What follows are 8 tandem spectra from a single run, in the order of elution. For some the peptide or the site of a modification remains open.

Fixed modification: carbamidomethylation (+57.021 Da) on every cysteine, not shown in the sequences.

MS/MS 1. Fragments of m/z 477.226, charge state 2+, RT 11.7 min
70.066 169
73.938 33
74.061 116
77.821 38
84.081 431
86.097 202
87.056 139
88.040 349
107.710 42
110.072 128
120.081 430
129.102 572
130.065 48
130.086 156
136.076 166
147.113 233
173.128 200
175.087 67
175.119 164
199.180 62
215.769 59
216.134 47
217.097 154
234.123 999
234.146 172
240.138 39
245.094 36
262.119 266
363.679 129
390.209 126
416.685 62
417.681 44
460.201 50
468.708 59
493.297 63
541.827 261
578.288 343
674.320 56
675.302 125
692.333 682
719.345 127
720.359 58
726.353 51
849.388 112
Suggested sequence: NFNTSSQR
How sure: medium
Matched peaks: {"74.06": "imm(T)", "87.06": "a1", "120.08": "imm(F)", "175.12": "y1", "234.12": "a2", "245.09": "b2-NH3", "262.12": "b2", "390.21": "y3", "468.71": "prec-NH3(2+)", "578.29": "y5", "674.32": "y6-H2O", "675.30": "y6-NH3", "692.33": "y6"}

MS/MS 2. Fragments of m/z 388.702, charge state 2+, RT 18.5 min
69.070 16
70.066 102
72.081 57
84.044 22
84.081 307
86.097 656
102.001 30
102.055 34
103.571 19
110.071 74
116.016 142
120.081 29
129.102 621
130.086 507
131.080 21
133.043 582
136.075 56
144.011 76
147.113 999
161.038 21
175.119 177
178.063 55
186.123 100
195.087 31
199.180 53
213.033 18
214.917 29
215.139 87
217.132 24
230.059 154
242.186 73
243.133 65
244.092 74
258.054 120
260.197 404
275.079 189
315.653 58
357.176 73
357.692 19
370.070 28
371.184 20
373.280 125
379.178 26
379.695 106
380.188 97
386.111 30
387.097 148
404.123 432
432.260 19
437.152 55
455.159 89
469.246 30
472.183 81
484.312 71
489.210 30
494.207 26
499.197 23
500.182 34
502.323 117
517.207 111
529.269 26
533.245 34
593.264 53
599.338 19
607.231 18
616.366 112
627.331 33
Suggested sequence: unassigned

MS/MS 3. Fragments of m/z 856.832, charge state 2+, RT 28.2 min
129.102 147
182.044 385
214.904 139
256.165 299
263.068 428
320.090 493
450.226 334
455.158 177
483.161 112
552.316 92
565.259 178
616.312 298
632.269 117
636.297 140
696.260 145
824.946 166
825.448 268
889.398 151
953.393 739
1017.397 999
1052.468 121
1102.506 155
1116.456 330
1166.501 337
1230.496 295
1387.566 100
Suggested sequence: unassigned

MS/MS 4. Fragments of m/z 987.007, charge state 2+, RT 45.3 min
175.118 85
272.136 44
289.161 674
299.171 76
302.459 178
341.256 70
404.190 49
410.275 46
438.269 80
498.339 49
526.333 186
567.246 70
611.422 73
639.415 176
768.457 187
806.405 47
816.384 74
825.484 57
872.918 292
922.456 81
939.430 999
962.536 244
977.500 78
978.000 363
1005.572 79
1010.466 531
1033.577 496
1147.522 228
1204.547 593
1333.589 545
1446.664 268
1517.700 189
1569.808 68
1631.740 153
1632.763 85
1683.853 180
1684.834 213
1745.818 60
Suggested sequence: no confident match
Part of the spectrum fits: KVLNAIEGHAPFQYDNR (2+, m/z 986.51): y1 175.12, y2 289.16, b3 341.26, y3 404.19, b5 526.33, b6 639.42, b7 768.46, b8 825.48, y7 939.43, b9 962.54, y8 1010.47, b10 1033.58, y9 1147.52, y10 1204.55, y11 1333.59, b15 1683.85

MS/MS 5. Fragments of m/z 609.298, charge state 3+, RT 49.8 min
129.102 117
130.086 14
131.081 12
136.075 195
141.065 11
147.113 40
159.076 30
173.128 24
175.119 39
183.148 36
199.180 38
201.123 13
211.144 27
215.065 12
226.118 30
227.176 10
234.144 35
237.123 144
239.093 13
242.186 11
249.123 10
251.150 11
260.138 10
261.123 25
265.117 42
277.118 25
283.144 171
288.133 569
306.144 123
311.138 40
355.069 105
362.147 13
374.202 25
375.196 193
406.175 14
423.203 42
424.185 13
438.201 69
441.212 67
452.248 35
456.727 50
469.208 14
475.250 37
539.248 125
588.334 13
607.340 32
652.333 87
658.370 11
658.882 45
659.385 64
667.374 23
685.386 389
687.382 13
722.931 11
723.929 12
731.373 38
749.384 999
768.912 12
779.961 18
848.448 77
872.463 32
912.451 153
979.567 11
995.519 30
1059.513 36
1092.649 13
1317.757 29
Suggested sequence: unidentified
Part of the spectrum fits: GTFYPLTGM[+15.9949]SK (2+, m/z 609.30): y1 147.11, b2 159.08, y2 234.14, b3 306.14, y4 438.20, b4 469.21, y5 539.25, y6 652.33, y7 749.38, y8 912.45, y9 1059.51

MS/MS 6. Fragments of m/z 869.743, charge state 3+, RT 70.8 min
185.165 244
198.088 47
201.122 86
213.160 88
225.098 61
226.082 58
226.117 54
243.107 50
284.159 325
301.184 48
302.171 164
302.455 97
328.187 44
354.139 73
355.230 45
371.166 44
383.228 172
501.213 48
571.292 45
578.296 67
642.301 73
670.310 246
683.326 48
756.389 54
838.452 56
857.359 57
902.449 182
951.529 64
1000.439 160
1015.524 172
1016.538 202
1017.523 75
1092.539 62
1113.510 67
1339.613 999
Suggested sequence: none found

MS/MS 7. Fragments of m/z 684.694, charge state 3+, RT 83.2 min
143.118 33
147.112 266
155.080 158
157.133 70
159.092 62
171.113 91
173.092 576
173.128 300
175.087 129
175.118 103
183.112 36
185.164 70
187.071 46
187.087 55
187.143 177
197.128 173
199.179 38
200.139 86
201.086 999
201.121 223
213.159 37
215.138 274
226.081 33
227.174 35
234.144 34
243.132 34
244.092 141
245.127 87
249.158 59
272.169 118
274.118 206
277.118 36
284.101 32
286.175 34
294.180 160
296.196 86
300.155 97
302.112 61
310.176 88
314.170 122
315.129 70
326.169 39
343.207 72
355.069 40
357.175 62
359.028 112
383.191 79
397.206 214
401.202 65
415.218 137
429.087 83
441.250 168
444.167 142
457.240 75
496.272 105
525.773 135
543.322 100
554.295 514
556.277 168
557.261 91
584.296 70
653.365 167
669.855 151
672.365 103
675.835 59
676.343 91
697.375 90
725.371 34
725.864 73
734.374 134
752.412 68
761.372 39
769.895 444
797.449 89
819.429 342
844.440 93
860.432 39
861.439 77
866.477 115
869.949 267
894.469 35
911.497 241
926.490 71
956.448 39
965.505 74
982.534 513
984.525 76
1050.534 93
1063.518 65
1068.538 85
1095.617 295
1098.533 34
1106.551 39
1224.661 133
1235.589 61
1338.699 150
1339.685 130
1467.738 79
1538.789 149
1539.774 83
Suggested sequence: none found

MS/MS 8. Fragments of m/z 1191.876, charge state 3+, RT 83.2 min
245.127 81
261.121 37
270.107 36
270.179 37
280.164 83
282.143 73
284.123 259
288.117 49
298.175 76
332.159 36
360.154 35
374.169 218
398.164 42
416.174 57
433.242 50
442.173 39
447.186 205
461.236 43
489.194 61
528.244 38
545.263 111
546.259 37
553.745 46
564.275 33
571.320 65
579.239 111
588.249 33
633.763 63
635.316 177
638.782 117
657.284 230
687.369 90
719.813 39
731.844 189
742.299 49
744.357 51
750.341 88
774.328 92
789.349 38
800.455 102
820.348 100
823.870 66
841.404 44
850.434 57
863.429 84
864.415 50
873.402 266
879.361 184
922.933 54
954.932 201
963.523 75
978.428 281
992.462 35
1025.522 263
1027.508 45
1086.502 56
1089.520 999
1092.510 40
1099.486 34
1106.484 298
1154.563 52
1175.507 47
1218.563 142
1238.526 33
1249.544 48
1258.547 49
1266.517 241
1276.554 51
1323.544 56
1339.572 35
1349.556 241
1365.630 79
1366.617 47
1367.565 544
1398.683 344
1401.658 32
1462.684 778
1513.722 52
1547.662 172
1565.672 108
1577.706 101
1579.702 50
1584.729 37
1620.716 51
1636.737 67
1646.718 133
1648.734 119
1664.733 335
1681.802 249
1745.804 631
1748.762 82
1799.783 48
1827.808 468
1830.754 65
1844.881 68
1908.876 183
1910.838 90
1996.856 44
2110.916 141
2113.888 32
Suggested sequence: none found

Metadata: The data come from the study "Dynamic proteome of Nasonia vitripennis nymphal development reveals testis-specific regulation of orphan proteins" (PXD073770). Sample: Nasonia vitripennis. Enzymatic digestion was performed using trypsin. Instrument of acquisition: Q Exactive HF.